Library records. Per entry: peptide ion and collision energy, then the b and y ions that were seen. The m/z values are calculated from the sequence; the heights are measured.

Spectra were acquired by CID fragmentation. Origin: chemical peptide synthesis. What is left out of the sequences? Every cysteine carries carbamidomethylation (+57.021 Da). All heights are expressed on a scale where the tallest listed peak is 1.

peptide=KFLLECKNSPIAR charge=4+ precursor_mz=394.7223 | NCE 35
<peaks>
    919.507, 0.010 b(7)
    791.412, 0.013 b(6)
    701.382, 0.002 b(12)²⁺
    665.863, 0.024 b(11)²⁺
    657.368, 0.024 y(6)
    650.856, 0.002 y(11)²⁺
    631.381, 0.140 b(5)
    609.321, 0.472 b(10)²⁺
    594.314, 0.018 y(10)²⁺
    560.795, 0.850 b(9)²⁺
    543.325, 0.148 y(5)
    537.772, 0.111 y(9)²⁺
    517.279, 0.134 b(8)²⁺
    502.339, 0.233 b(4)
    483.262, 0.064 y(12)³⁺
    473.250, 0.268 y(8)²⁺
    467.923, 0.020 b(12)³⁺
    460.257, 0.047 b(7)²⁺
    456.293, 0.185 y(4)
    444.244, 0.093 b(11)³⁺
    434.240, 0.011 y(11)³⁺
    406.550, 0.224 b(10)³⁺
    396.545, 0.001 y(10)³⁺
    396.210, 0.001 b(6)²⁺
    393.235, 0.001 y(7)²⁺
    389.255, 0.040 b(3)
    374.199, 0.234 b(9)³⁺
    359.240, 0.429 y(3)
    345.188, 0.022 b(8)³⁺
    329.188, 0.011 y(6)²⁺
    316.194, 0.167 b(5)²⁺
    315.836, 0.167 y(8)³⁺
    307.174, 0.036 b(7)³⁺
    276.171, 0.026 b(2)
    272.166, 0.047 y(5)²⁺
    262.492, 0.013 y(7)³⁺
    251.673, 0.066 b(4)²⁺
    246.156, 1.000 y(2)
    228.650, 0.407 y(4)²⁺
    195.131, 0.006 b(3)²⁺
    180.124, 0.003 y(3)²⁺
    175.119, 0.036 y(1)
    123.582, 0.004 y(2)²⁺
</peaks>

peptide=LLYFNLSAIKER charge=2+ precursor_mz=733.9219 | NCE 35
<peaks>
    1353.753, 0.004 y(11)
    1292.725, 0.056 b(11)
    1240.668, 0.220 y(10)
    1163.682, 0.005 b(10)
    1077.605, 0.298 y(9)
    1035.587, 0.036 b(9)
    930.537, 0.400 y(8)
    922.503, 0.024 b(8)
    851.466, 0.012 b(7)
    816.494, 0.230 y(7)
    764.434, 0.043 b(6)
    703.410, 0.540 y(6)
    677.380, 0.137 y(11)²⁺
    651.350, 0.054 b(5)
    620.838, 1.000 y(10)²⁺
    616.378, 0.169 y(5)
    582.345, 0.002 b(10)²⁺
    545.341, 0.170 y(4)
    539.306, 0.183 y(9)²⁺
    537.307, 0.019 b(4)
    465.772, 0.029 y(8)²⁺
    432.257, 0.167 y(3)
    390.239, 0.075 b(3)
    352.208, 0.003 y(6)²⁺
    304.162, 0.060 y(2)
    227.175, 0.048 b(2)
</peaks>

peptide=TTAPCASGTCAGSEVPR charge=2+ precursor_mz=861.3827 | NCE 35
<peaks>
    1547.646, 0.003 b(16)
    1519.663, 0.005 y(15)
    1450.594, 0.102 b(15)
    1448.626, 0.037 y(14)
    1351.573, 0.033 y(13)
    1351.525, 0.033 b(14)
    1222.483, 0.007 b(13)
    1191.542, 0.032 y(12)
    1135.451, 0.008 b(12)
    1120.505, 0.094 y(11)
    1078.429, 0.021 b(11)
    1033.473, 0.088 y(10)
    1007.392, 0.010 b(10)
    976.452, 0.023 y(9)
    875.404, 0.040 y(8)
    847.361, 0.008 b(9)
    810.859, 0.006 y(16)²⁺
    760.335, 0.310 y(15)²⁺
    746.314, 0.012 b(8)
    724.816, 1.000 y(14)²⁺
    715.373, 0.092 y(7)
    689.292, 0.014 b(7)
    676.290, 0.009 y(13)²⁺
    644.336, 0.046 y(6)
    602.260, 0.018 b(6)
    596.275, 0.001 y(12)²⁺
    587.315, 0.019 y(5)
    531.223, 0.007 b(5)
    517.240, 0.001 y(10)²⁺
    500.283, 0.012 y(4)
    438.206, 0.002 y(8)²⁺
    371.240, 0.035 y(3)
    371.193, 0.035 b(4)
    274.140, 0.001 b(3)
    272.172, 0.061 y(2)
</peaks>

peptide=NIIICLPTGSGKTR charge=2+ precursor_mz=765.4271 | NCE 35
<peaks>
    1355.735, 0.018 b(13)
    1302.720, 0.113 y(12)
    1254.688, 0.010 b(12)
    1189.636, 0.301 y(11)
    1126.593, 0.003 b(11)
    1076.552, 0.514 y(10)
    1069.571, 0.007 b(10)
    982.539, 0.001 b(9)
    925.518, 0.004 b(8)
    916.521, 0.225 y(9)
    824.470, 0.004 b(7)
    803.437, 1.000 y(8)
    727.417, 0.118 b(6)
    708.406, 0.041 y(13)²⁺
    706.384, 0.050 y(7)
    678.371, 0.004 b(13)²⁺
    651.864, 0.562 y(12)²⁺
    614.333, 0.112 b(5)
    605.337, 0.052 y(6)
    595.322, 0.246 y(11)²⁺
    548.315, 0.022 y(5)
    538.779, 0.052 y(10)²⁺
    461.283, 0.026 y(4)
    454.302, 0.080 b(4)
    404.262, 0.005 y(3)
    402.222, 0.010 y(8)²⁺
    341.218, 0.227 b(3)
    276.167, 0.013 y(2)
    228.134, 0.055 b(2)
</peaks>